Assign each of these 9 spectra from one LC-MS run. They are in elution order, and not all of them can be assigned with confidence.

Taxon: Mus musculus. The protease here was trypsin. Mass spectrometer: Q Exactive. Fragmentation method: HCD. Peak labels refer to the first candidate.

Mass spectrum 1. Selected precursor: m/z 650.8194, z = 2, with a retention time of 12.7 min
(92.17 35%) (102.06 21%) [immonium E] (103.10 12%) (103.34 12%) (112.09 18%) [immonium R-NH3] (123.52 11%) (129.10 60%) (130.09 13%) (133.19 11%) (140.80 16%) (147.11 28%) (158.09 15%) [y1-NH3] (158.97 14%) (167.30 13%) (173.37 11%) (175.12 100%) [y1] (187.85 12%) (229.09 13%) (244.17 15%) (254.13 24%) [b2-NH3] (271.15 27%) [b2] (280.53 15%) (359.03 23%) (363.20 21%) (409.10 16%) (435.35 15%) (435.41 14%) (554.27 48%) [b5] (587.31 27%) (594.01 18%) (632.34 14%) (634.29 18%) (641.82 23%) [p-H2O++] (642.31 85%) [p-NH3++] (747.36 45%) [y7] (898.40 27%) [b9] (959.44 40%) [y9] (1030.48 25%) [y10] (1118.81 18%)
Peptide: NRAPDSGAEVER
Estimated probability: 0.90
Elemental formula: C51H85N19O21; Precursor error: +5.8 ppm; Matched intensity: 51%; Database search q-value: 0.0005; Measured neutral mass: 1299.624 Da; Order taken from the database: N1-R2, P4-D5, S6-E9, V10-E11

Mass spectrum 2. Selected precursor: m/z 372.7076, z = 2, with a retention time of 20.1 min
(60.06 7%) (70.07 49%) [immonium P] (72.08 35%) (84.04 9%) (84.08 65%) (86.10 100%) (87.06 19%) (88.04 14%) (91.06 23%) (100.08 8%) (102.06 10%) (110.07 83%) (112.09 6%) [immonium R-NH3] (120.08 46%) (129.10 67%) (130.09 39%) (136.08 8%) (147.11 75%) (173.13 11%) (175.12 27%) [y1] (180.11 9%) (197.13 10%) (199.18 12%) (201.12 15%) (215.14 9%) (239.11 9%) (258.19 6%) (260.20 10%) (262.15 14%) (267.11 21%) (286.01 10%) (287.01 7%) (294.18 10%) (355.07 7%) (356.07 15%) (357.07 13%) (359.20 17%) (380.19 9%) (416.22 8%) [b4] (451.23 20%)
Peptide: TARSPGR
Estimated probability: 0.35
Also possible: EKASPGR 0.30; RATGPSR 0.15
Measured neutral mass: 743.401 Da

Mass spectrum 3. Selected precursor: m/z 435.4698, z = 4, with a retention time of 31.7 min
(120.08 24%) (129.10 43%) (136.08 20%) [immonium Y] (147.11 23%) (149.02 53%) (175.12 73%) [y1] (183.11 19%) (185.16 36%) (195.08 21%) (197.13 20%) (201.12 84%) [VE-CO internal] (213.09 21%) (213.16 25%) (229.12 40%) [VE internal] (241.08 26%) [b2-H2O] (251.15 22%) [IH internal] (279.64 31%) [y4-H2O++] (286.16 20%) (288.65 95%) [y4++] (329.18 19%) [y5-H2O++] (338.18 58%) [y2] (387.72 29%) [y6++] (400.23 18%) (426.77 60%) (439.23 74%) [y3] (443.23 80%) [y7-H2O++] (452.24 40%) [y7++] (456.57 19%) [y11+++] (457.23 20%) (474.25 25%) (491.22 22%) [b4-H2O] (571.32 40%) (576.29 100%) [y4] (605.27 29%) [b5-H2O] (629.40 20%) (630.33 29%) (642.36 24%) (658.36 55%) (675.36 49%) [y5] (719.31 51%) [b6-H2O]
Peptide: EEIHNNVEVVHTYR
Estimated probability: 0.99
Elemental formula: C75H115N23O25; Precursor error: +3.8 ppm; Matched intensity: 62%; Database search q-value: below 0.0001; Measured neutral mass: 1737.850 Da; Order taken from the database: E1-I3, H4-V7

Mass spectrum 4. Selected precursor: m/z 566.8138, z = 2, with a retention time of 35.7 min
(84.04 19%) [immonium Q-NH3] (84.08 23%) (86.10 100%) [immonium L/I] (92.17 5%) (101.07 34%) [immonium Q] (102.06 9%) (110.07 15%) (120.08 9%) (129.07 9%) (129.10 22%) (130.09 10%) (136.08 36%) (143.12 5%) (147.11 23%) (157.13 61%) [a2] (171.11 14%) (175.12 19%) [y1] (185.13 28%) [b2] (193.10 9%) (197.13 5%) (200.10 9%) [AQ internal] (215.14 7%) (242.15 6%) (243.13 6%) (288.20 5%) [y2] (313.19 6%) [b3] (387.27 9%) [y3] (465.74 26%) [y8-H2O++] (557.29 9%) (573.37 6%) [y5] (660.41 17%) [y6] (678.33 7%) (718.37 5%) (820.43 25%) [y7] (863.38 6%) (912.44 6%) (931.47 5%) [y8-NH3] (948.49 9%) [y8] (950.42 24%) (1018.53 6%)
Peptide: LAQC[Carbamidomethyl]SSVVIR
Estimated probability: 0.99
Elemental formula: C47H85N15O15S; Precursor error: +5.3 ppm; Matched intensity: 57%; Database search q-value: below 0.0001; Measured neutral mass: 1131.613 Da; Order taken from the database: L1-A2, S6-V7

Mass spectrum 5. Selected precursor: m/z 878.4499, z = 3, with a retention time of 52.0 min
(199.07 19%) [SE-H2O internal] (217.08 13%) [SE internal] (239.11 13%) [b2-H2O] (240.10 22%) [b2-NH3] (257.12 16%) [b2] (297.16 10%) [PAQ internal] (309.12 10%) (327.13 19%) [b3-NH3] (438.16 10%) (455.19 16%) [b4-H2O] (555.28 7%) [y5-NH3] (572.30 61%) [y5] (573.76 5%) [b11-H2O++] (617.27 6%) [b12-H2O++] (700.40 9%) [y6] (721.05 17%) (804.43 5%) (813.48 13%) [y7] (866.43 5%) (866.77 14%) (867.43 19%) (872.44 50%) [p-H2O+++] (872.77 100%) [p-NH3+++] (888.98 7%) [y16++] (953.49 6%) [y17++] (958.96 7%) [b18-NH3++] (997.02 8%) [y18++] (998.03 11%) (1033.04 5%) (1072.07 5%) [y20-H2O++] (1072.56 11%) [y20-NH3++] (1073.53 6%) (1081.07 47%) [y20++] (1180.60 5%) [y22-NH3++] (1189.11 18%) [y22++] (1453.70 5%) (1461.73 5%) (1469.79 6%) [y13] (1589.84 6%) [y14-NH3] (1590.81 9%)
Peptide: QQSEPASELGHSLNENVLKPAQEK
Estimated probability: 0.90
Elemental formula: C111H181N33O41; Precursor error: +7.1 ppm; Matched intensity: 81%; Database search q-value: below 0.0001; Measured neutral mass: 2632.328 Da; Order taken from the database: S3-E4, P5-A6, L9-H11, S12-V17, P20-K24

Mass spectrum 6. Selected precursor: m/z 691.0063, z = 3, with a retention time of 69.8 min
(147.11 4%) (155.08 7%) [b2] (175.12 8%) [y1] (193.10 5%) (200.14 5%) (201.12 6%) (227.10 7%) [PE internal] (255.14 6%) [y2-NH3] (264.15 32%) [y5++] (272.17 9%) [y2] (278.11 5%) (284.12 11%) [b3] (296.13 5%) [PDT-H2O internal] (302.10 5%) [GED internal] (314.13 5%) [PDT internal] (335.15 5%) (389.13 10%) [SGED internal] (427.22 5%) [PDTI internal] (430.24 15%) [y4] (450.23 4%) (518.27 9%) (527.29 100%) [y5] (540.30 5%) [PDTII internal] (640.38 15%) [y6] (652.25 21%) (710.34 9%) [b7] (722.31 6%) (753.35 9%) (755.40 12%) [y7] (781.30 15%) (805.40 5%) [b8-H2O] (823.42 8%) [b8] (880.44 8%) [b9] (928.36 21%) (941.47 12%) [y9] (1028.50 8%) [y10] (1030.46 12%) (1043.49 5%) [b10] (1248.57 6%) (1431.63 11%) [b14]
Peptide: GPEPDTIIGYSGEDLPSAPR
Estimated probability: 0.99
Elemental formula: C90H139N23O33; Precursor error: +3.1 ppm; Matched intensity: 71%; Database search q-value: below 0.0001; Measured neutral mass: 2069.997 Da; Order taken from the database: G1-P2, P4-I7, G12-E13, S17-A18
Probable co-eluting peptide: THNSALEYNIFEGMEC[Carbamidomethyl]R/3 at m/z 690.97, with y2 at 335.15; y5 at 652.25; b7 at 753.35; y6 at 781.30; y7 at 928.36; b9 at 1030.46

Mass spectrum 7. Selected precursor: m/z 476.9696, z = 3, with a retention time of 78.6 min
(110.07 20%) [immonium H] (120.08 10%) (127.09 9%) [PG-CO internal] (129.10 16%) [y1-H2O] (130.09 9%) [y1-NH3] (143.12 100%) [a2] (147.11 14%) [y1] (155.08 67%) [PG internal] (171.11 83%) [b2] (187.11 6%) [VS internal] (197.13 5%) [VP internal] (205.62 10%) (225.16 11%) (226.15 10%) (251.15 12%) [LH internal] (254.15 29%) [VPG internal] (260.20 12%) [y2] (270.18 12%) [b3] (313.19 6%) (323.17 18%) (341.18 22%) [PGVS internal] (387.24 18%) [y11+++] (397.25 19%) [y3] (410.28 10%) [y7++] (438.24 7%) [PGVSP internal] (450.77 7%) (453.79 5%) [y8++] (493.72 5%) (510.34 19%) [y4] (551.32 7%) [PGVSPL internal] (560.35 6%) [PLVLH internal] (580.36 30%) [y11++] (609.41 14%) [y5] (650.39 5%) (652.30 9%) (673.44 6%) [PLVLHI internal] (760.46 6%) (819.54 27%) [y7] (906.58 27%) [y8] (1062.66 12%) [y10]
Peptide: GIVPGVSPLVLHIK
Estimated probability: 0.99
Elemental formula: C68H117N17O16; Precursor error: +0.4 ppm; Matched intensity: 87%; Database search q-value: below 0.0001; Measured neutral mass: 1427.887 Da; Order taken from the database: G1-I2, G5-V6, P8-L9

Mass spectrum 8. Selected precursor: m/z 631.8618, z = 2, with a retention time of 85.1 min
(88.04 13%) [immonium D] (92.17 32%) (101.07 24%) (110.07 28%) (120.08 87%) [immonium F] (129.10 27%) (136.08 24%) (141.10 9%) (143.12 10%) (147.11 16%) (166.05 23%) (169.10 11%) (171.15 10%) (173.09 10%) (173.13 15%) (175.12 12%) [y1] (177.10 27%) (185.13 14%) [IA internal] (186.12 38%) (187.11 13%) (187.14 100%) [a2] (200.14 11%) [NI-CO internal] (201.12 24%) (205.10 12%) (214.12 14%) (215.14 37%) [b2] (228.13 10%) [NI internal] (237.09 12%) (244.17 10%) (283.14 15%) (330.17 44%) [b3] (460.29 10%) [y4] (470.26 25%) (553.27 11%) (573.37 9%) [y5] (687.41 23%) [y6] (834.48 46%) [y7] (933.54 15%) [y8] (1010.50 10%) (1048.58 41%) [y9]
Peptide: TLDVFNITIAR
Estimated probability: 0.99
Elemental formula: C57H95N15O17; Precursor error: +4.8 ppm; Matched intensity: 51%; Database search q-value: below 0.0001; Measured neutral mass: 1261.709 Da; Order taken from the database: T1-L2, T8-A10

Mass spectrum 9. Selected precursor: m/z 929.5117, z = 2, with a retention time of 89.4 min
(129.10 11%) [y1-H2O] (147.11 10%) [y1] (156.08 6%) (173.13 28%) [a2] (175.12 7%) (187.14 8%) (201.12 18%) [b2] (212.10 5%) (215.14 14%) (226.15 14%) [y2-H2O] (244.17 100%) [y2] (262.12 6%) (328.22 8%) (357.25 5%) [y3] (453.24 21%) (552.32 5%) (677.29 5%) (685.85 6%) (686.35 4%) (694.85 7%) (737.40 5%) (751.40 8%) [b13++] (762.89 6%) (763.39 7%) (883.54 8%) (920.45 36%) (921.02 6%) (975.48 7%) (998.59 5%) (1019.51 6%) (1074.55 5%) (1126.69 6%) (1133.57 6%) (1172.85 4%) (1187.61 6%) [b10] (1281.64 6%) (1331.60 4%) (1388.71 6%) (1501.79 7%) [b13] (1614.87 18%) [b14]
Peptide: LSVVKEELC[Carbamidomethyl]EEGKLPK
Estimated probability: 0.90
Elemental formula: C81H140N20O27S; Precursor error: +9.2 ppm; Matched intensity: 50%; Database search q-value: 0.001; Measured neutral mass: 1857.009 Da; Order taken from the database: L1-S2, V3-E10, E11-K13